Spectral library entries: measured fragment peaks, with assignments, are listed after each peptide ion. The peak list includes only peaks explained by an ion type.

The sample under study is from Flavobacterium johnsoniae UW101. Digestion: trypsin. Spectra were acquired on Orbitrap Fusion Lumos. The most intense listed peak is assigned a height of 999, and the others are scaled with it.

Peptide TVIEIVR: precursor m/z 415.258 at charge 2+
158.092 19 (y1-NH3),
173.128 999 (a2),
175.118 157 (y1),
185.164 39 (internal VI-CO),
201.122 163 (b2),
213.159 27 (internal VI),
215.138 53 (internal IE-CO),
243.133 137 (internal IE),
257.160 80 (y2-NH3),
274.186 36 (y2),
342.201 11 (internal VIE),
356.216 59 (internal IEI),
370.243 35 (y3-NH3),
387.270 200 (y3),
498.301 31 (y4-H2O),
499.288 10 (y4-NH3),
516.312 315 (y4),
612.370 19 (y5-NH3),
629.396 809 (y5),
728.463 26 (y6)
Conf.: very high, 99%

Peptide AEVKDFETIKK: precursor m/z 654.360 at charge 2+
129.101 999 (y1-H2O),
130.085 104 (y1-NH3),
147.112 173 (y1),
173.091 190 (a2),
201.086 457 (b2),
228.169 111 (internal VK),
242.186 40 (internal IK),
257.196 57 (y2-H2O),
258.180 40 (y2-NH3),
275.206 248 (y2),
300.154 52 (b3),
343.196 36 (internal VKD),
388.291 43 (y3),
392.144 50 (internal DFE),
489.338 77 (y4),
493.190 69 (internal DFET),
496.275 39 (y8-NH3++),
504.788 143 (y8++),
520.236 43 (internal KDFE),
525.264 34 (b5-H2O),
543.275 103 (b5),
554.321 182 (y9++),
609.837 41 (y10-H2O++),
610.338 56 (y10-H2O++ 13C),
618.379 38 (y5),
645.356 38 (precursor-H2O++),
690.341 66 (b6),
765.446 151 (y6),
819.386 49 (b7),
862.462 89 (y7-H2O),
880.473 511 (y7),
902.419 61 (b8-H2O),
920.432 76 (b8),
1008.566 320 (y8),
1015.502 44 (b9-H2O),
1033.509 70 (b9),
1107.632 115 (y9)
Conf.: very high, 99%

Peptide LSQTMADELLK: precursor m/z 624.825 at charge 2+
129.101 178 (y1-H2O),
130.085 107 (y1-NH3),
147.112 383 (y1),
173.127 257 (a2),
183.111 93 (b2-H2O),
201.122 234 (b2),
202.117 66 (internal QT-CO),
212.102 133 (internal QT-H2O),
216.097 217 (internal SQ),
230.113 61 (internal QT),
233.094 66 (internal TM),
242.185 59 (y2-H2O),
243.132 93 (internal EL),
260.195 304 (y2),
299.134 105 (internal SQT-H2O),
311.170 177 (b3-H2O),
316.112 168 (internal ADE),
317.145 140 (internal SQT),
318.109 58 (internal MAD),
358.159 134 (internal DEL),
373.279 283 (y3),
419.157 58 (internal TMAD),
429.197 160 (internal ADEL),
430.230 70 (b4),
447.153 129 (internal MADE),
484.310 54 (y4-H2O),
502.321 315 (y4),
515.763 370 (y9-H2O++),
617.348 405 (y5),
688.384 740 (y6),
819.423 711 (y7),
902.459 85 (y8-H2O),
920.470 999 (y8),
1030.515 68 (y9-H2O),
1031.504 245 (y9-NH3),
1048.526 135 (y9),
1117.547 61 (y10-H2O),
1118.547 84 (y10-H2O 13C),
1135.558 383 (y10)
Conf.: very high, 99%

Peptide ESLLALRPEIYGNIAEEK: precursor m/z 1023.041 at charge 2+
199.071 180 (b2-H2O),
258.143 878 (y2-H2O),
276.154 467 (y2),
312.154 379 (b3-H2O),
330.165 196 (b3),
387.186 535 (y3-H2O),
405.198 197 (y3),
476.233 507 (y4),
783.468 559 (b7),
1009.562 439 (b9),
1014.534 185 (precursor-NH3++),
1122.641 338 (b10),
1147.561 147 (y10-H2O),
1285.720 200 (b11),
1342.726 411 (b12),
1428.774 425 (a13),
1456.770 999 (b13),
1612.896 359 (a15),
1640.872 289 (b15),
1769.929 295 (b16)
Conf.: very high, 99%

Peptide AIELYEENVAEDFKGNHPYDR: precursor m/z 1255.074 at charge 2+
157.133 331 (a2),
175.118 580 (y1),
185.127 479 (b2),
314.170 853 (b3),
373.131 128 (internal EEN),
388.185 167 (internal ELY-H2O),
406.197 120 (internal ELY),
427.252 210 (b4),
533.234 162 (y4-NH3),
550.260 999 (y4),
590.315 176 (b5),
687.317 337 (y5),
858.382 699 (y7),
986.476 259 (y8),
1020.461 130 (b18-NH3++),
1133.540 689 (y9),
1248.570 197 (y10),
1377.600 162 (y11),
1378.610 169 (y11 13C),
1448.642 512 (y12),
1449.650 581 (y12 13C),
1547.730 174 (y13),
1661.770 169 (y14)
Conf.: very high, 99%

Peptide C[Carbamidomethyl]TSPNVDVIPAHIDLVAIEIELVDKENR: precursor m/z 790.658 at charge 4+
169.095 162 (internal PA),
175.117 225 (y1),
184.107 138 (internal PN-CO),
185.091 171 (internal SP),
212.102 705 (internal PN),
215.137 200 (internal IE-CO),
234.089 452 (a2),
243.133 215 (internal IE),
244.074 367 (b2-H2O),
262.084 489 (b2),
289.160 271 (y2),
306.155 355 (internal PAH),
311.171 295 (internal PNV),
331.105 434 (b3-H2O),
349.116 248 (b3),
398.204 186 (internal SPNV),
426.195 518 (internal PNVD),
525.264 396 (internal PNVDV),
534.265 479 (internal PAHID),
546.298 597 (y4),
647.348 483 (internal PAHIDL),
661.322 556 (y5),
760.390 499 (y6),
774.310 199 (b7),
873.473 562 (y7),
1002.517 999 (y8),
1087.590 370 (y19++),
1115.604 552 (y9),
1244.638 524 (y10),
1245.649 539 (y10 13C),
1357.729 377 (y11),
1428.757 806 (y12),
1527.842 246 (y13),
1640.917 239 (y14)
Conf.: very high, 99%